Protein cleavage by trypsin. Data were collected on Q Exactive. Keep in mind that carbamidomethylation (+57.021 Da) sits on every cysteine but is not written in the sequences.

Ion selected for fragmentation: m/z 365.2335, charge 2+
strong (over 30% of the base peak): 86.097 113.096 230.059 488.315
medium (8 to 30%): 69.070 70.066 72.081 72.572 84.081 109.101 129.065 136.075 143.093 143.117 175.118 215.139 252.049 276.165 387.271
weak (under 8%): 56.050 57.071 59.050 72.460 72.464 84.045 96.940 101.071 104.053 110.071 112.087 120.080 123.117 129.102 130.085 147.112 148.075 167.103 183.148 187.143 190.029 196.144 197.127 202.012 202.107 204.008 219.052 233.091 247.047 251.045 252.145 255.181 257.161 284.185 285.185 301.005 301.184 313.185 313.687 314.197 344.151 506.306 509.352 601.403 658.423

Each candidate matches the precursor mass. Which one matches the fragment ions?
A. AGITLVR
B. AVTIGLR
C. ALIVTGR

Final answer: A, AGITLVR. Series b and y, matched ions: 6 for A, 2 for B and 2 for C.

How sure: almost certain, 99%
Assignments:
y1 175.118
y3 387.271
y4 488.315
y5 601.403
y6 658.423
b2 129.065
y2-NH3 257.161
a2 101.071
V immonium 72.081
L/I immonium 86.097
R-NH3 immonium 112.087